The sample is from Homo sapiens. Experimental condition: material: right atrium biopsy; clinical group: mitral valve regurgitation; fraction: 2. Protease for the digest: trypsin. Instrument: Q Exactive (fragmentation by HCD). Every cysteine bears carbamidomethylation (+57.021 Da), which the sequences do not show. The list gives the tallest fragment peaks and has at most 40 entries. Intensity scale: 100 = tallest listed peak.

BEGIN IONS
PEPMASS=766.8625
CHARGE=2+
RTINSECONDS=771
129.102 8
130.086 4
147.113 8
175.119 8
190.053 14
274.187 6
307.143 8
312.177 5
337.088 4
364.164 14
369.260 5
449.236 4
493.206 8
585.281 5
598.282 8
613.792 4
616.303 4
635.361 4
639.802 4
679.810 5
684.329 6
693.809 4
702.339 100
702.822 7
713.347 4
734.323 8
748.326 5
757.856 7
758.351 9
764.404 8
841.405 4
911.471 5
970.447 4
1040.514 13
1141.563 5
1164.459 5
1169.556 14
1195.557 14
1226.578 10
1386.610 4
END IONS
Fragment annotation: {"147.113": "y1", "307.143": "y2", "364.164": "y3", "493.206": "y4", "1164.459": "y9", "369.260": "b3", "635.361": "b5", "764.404": "b6", "911.471": "b7", "1040.514": "b8", "1169.556": "b9", "585.281": "b9++", "1226.578": "b10", "613.792": "b10++", "1386.610": "b11", "693.809": "b11++", "129.102": "y1-H2O", "130.086": "y1-NH3", "1141.563": "a9", "757.856": "prec-H2O++", "758.351": "prec-NH3++"}
Plausible peptides: {"VLRHEEFEEGCK": "99%"}
Chemical formula: C65H101N19O22S
Calculated monoisotopic mass: 1531.7089 Da
Mass error: +1.0 ppm
Backbone bonds with an ion: 8 of 11
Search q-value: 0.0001